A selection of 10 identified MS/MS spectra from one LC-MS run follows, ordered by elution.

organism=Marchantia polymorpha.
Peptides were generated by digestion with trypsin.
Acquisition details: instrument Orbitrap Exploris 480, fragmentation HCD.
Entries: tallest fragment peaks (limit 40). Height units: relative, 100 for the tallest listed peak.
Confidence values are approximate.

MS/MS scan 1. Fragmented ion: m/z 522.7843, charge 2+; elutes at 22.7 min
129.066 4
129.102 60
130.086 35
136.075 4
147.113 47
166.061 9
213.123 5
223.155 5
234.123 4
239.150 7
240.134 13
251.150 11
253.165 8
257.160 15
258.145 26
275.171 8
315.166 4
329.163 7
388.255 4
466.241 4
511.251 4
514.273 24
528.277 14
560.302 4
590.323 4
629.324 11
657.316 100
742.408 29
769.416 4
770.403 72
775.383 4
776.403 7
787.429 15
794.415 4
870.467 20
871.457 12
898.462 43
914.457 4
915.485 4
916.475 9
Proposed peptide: IREEELQK
Assignment confidence: very high
Modified residues: none
Error: -6.8 ppm
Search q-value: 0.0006
Peak identities:
  129.102 y1-H2O
  130.086 y1-NH3
  147.113 y1
  253.165 b2-NH3
  257.160 y2-H2O
  258.145 y2-NH3
  275.171 y2
  329.163 b5++
  388.255 y3
  466.241 y7++
  511.251 b4-NH3
  514.273 precursor-NH3++
  528.277 b4
  629.324 a5
  657.316 b5
  742.408 a6
  770.403 b6
  775.383 y6
  870.467 a7
  898.462 b7
  914.457 y7-NH3

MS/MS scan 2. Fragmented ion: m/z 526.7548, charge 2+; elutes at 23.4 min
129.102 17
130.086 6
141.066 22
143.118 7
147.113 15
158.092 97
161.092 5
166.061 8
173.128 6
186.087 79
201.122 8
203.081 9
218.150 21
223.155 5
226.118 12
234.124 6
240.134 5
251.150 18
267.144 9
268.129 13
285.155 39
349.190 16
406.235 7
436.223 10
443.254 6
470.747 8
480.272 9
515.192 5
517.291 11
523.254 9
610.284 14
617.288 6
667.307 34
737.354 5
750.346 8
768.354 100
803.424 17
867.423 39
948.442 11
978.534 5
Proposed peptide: NAVTGSSSMAK
Assignment confidence: very high
Modified residues: none
Error: -1.7 ppm
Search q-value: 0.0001
Peak identities:
  129.102 y1-H2O
  130.086 y1-NH3
  147.113 y1
  158.092 a2
  186.087 b2
  201.122 y2-NH3
  218.150 y2
  267.144 b3-H2O
  268.129 b3-NH3
  285.155 b3
  349.190 y3
  436.223 y4
  523.254 y5
  610.284 y6
  617.288 b7
  667.307 y7
  750.346 y8-H2O
  768.354 y8
  867.423 y9

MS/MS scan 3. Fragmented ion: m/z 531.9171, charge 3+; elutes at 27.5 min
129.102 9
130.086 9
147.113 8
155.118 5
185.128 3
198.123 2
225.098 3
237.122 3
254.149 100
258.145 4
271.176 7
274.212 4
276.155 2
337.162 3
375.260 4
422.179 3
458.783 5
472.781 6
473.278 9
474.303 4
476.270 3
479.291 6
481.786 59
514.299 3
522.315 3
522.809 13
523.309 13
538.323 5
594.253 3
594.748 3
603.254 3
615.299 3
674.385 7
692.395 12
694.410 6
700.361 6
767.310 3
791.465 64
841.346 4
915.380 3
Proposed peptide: [Acetyl]-ANHGFTSHSHSLEK
Assignment confidence: high
Modified residues: acetylation on the N-terminus
Error: -2.3 ppm
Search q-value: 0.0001
From protein: phosphoenolpyruvate carboxylase (AXG93_2442s1010, A0A176VE82)
Taxon: Marchantia polymorpha
Peak identities:
  129.102 y1-H2O
  130.086 y1-NH3
  147.113 y1
  258.145 y2-H2O
  276.155 y2
  337.162 a3
  422.179 b4
  476.270 y4
  594.253 b11-H2O++
  594.748 b11-NH3++
  603.254 b11++
  615.299 y11++
  700.361 y6

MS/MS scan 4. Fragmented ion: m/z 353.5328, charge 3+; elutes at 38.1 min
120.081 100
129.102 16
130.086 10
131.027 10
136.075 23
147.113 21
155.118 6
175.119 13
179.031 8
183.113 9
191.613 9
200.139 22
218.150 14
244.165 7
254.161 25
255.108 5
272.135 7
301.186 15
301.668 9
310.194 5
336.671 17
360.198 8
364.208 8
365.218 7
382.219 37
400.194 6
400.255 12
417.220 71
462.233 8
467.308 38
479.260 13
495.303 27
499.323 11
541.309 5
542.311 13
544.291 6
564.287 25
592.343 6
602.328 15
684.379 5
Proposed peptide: RPQLFGANR
Assignment confidence: very high
Modified residues: none
Error: -1.5 ppm
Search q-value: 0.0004
Peak identities:
  120.081 immonium F
  175.119 y1
  191.613 b3++
  254.161 b2
  272.135 y2-NH3
  360.198 y3
  364.208 b3-H2O
  382.219 b3
  400.194 y4-NH3
  417.220 y4
  467.308 a4
  495.303 b4
  564.287 y5

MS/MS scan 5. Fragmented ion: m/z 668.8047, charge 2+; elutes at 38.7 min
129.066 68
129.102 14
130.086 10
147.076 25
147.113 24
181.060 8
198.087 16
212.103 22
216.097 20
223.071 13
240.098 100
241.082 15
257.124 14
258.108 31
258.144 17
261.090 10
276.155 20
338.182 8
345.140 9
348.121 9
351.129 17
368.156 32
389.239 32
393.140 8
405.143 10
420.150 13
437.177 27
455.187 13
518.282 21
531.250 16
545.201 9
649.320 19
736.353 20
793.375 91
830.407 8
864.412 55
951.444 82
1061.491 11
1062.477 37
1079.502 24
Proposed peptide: EQQSAGSMELEK
Assignment confidence: very high
Modified residues: none
Error: -2.1 ppm
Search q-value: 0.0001
From protein: RNA helicase (AXG93_1467s1250, A0A176WLM4)
Taxon: Marchantia polymorpha
Peak identities:
  129.066 internal-AG
  129.102 y1-H2O
  130.086 y1-NH3
  147.113 y1
  198.087 internal-QS-H2O
  216.097 internal-QS
  240.098 b2-H2O
  241.082 b2-NH3
  257.124 internal-QQ
  258.108 b2
  258.144 y2-H2O
  261.090 internal-ME
  276.155 y2
  348.121 internal-SME
  368.156 b3-H2O
  389.239 y3
  405.143 internal-GSME
  455.187 b4-H2O
  518.282 y4
  531.250 y10-H2O++
  649.320 y5
  736.353 y6
  793.375 y7
  864.412 y8
  951.444 y9
  1061.491 y10-H2O
  1062.477 y10-NH3
  1079.502 y10

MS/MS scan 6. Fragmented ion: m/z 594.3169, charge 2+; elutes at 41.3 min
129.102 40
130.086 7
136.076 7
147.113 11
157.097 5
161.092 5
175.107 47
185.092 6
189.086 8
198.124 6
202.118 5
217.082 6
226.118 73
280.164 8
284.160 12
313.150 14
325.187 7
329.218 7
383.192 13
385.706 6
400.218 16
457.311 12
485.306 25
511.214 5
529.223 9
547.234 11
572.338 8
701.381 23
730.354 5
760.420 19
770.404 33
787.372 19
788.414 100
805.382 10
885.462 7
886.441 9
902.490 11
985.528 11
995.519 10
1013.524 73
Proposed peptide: KISGVSESPQVG
Assignment confidence: very high
Modified residues: none
Error: -0.1 ppm
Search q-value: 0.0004
From protein: J domain-containing protein (MARPO_0030s0106, A0A2R6X8E7)
Taxon: Marchantia polymorpha
Peak identities:
  157.097 y2-H2O
  175.107 y2
  185.092 internal-SP
  189.086 internal-SE-CO
  198.124 internal-PQ-CO
  217.082 internal-SE
  226.118 internal-PQ
  313.150 internal-SPQ
  325.187 internal-PQV
  329.218 b3
  383.192 y4-NH3
  385.706 b8-H2O++
  400.218 y4
  457.311 a5
  485.306 b5
  572.338 b6
  701.381 b7
  760.420 a8
  770.404 b8-H2O
  788.414 b8
  885.462 b9
  985.528 a10
  995.519 b10-H2O
  1013.524 b10

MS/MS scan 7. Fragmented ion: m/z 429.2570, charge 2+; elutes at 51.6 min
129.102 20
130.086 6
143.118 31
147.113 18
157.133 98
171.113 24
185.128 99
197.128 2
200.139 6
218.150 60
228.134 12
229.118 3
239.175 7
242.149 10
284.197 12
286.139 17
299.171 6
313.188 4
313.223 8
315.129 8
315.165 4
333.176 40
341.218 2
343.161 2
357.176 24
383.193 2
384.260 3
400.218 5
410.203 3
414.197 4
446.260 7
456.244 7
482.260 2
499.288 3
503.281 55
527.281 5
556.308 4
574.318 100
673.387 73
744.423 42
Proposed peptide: LAVAGIDAK
Assignment confidence: very high
Modified residues: none
Error: -2.8 ppm
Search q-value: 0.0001
From protein: Uncharacterized protein (AXG93_1823s1020, A0A176VWK6)
Taxon: Marchantia polymorpha
Peak identities:
  129.102 y1-H2O
  130.086 y1-NH3
  143.118 internal-AV-CO
  147.113 y1
  157.133 a2
  171.113 internal-AV
  185.128 b2
  200.139 y2-H2O
  218.150 y2
  228.134 internal-VAG
  229.118 internal-ID
  242.149 internal-AVA
  284.197 b3
  286.139 internal-GID
  299.171 internal-AVAG
  315.165 y3-H2O
  333.176 y3
  341.218 internal-VAGI
  357.176 internal-AGID
  446.260 y4
  503.281 y5
  556.308 y6-H2O
  574.318 y6
  673.387 y7
  744.423 y8

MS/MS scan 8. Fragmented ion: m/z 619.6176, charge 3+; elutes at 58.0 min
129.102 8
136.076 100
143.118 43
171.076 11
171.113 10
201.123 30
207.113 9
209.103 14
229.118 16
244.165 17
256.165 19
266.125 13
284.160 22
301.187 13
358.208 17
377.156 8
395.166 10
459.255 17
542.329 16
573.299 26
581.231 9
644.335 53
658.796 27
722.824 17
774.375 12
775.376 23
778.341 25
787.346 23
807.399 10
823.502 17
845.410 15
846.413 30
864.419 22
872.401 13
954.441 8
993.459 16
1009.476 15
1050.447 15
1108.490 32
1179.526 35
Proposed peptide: [Acetyl]-AGLEGAHADEGYANTGGPK
Assignment confidence: very high
Modified residues: acetylation on the N-terminus
Error: -1.5 ppm
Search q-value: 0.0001
From protein: Caprin-1 dimerization domain-containing protein (AXG93_3472s1110, A0A176WQA0)
Taxon: Marchantia polymorpha
Peak identities:
  129.102 y1-H2O
  136.076 immonium Y
  143.118 internal-GL-CO
  171.076 b2
  171.113 internal-GL
  209.103 internal-AH
  244.165 y2
  256.165 a3
  266.125 internal-GAH
  284.160 b3
  301.187 y3
  358.208 y4
  395.166 internal-EGAH
  459.255 y5
  573.299 y6
  644.335 y7
  658.796 y13++
  722.824 y15++
  778.341 y16-H2O++
  787.346 y16++
  807.399 y8
  846.413 y9-H2O
  864.419 y9
  872.401 y18++
  993.459 y10
  1050.447 b11
  1108.490 y11
  1179.526 y12

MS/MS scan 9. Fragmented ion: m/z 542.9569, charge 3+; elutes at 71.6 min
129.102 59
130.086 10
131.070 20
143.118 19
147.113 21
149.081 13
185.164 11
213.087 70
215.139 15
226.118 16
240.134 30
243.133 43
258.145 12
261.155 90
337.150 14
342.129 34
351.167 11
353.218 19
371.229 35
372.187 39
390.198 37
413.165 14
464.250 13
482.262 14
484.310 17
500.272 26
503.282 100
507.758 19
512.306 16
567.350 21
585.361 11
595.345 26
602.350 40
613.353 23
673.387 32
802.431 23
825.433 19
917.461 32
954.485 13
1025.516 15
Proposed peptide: EKLEIPDEAVIENK
Assignment confidence: very high
Modified residues: none
Error: -1.4 ppm
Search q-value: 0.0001
From protein: UTP--glucose-1-phosphate uridylyltransferase (AXG93_267s1180, A0A176VMI2)
Taxon: Marchantia polymorpha
Peak identities:
  129.102 y1-H2O
  130.086 y1-NH3
  147.113 y1
  213.087 internal-PD
  215.139 internal-LE-CO
  240.134 b2-H2O
  243.133 internal-LE
  258.145 b2
  261.155 y2
  342.129 internal-PDE
  353.218 b3-H2O
  371.229 b3
  372.187 y3-H2O
  390.198 y3
  413.165 internal-PDEA
  482.262 b4-H2O
  484.310 internal-KLEI
  500.272 b4
  503.282 y4
  507.758 y9++
  585.361 a5
  595.345 b5-H2O
  602.350 y5
  613.353 b5
  673.387 y6
  802.431 y7
  825.433 b7
  917.461 y8
  954.485 b8
  1025.516 b9

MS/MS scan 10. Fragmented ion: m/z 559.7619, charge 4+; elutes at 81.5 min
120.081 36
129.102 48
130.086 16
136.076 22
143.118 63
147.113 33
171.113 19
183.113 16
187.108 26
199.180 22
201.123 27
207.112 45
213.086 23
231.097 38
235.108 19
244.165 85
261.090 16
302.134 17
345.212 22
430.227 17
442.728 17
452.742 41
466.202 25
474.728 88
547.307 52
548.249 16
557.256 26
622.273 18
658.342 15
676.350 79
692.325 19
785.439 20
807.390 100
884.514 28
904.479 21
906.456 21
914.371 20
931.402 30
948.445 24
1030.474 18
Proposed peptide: [Gln->pyro-Glu]-QKTEDAEEVTEAVM[Oxidation]ETTTPK
Assignment confidence: high
Modified residues: cyclisation to pyroglutamate on the N-terminus and oxidation on M14
Error: +3.8 ppm
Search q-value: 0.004
From protein: Uncharacterized protein (AXG93_4486s1110, A0A176W938)
Taxon: Marchantia polymorpha
Peak identities:
  129.102 y1-H2O
  130.086 y1-NH3
  147.113 y1
  244.165 y2
  302.134 internal-TEA
  345.212 y3
  547.307 y5
  622.273 b11++
  658.342 y6-H2O
  676.350 y6
  914.371 b8